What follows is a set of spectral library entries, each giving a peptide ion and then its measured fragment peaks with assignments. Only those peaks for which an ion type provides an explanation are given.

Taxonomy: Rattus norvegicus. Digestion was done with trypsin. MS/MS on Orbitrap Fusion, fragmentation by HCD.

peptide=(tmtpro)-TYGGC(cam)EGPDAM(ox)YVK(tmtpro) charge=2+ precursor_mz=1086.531
284.12	6	EGP internal
305.21	23	intact tag
378.27	10	a1
406.26	52	b1
451.32	100	y1
541.33	14	a2
550.39	32	y2
551.31	5	b2-H2O
569.33	22	b2
626.35	17	b3
683.37	15	b4
713.45	24	y3
796.49	14	y4-CH4SO
815.40	13	a5
843.40	19	b5
867.53	20	y5-CH4SO
931.52	7	y5
944.45	10	a6
972.44	30	b6
1029.46	24	b7
1054.53	53	parent-CH4SO^2+
1079.60	11	y7-CH4SO
1136.63	16	y8-CH4SO
1241.54	38	b9
1312.58	12	b10
1395.61	8	b11-CH4SO
How sure: confident, 99%